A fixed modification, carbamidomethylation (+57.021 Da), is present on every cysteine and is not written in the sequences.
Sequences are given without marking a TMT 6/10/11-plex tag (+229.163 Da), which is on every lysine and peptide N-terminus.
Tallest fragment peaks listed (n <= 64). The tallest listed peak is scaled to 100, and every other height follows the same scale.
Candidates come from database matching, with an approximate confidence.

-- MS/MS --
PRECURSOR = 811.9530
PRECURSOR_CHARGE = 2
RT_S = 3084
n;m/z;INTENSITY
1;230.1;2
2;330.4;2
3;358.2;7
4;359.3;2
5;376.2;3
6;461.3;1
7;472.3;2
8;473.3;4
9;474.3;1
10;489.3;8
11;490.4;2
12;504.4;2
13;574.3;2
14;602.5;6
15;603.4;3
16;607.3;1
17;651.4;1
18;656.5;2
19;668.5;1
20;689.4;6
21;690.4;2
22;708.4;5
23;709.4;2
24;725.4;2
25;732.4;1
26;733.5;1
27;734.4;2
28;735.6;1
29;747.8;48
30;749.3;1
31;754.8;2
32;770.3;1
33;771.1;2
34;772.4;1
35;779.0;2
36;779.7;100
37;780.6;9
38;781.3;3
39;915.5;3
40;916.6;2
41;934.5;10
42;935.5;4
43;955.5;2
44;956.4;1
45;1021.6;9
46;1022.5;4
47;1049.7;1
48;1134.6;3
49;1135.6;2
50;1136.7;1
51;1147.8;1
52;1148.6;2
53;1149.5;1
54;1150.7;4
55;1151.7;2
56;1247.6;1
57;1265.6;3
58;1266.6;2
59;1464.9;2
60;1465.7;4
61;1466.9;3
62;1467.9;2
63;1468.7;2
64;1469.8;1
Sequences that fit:
1. QMISPEGFQK - 99%
Mods: only the fixed ones | Calculated monoisotopic mass: 1621.8904 Da | Cleavages seen: 7 of 9 | From protein: peptidylprolyl isomerase (PECAL_2P30640, A0A8J2SNW8) | Observed mass: 1621.891 Da
Annotated peaks: 376.2 is y1+ | 651.4 is y3+ | 708.4 is y4+ | 934.5 is y6+ | 1021.6 is y7+ | 1134.6 is y8+ | 1265.6 is y9+ | 358.2 is b1+ | 489.3 is b2+ | 602.5 is b3+ | 689.4 is b4+ | 915.5 is b6+ | 490.4 is b2+ iso1 | 603.4 is b3+ iso1 | 709.4 is y4+ iso1 | 916.6 is b6+ iso1 | 935.5 is y6+ iso1 | 1022.5 is y7+ iso1 | 1135.6 is y8+ iso1 | 1266.6 is y9+ iso1

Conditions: Source organism: Pelagomonas calceolata. Peptides were produced with trypsin as the protease. The measurements used LTQ Orbitrap Velos as the mass spectrometer and CID for fragmentation. The fragment scans are low resolution (about ±0.5 m/z).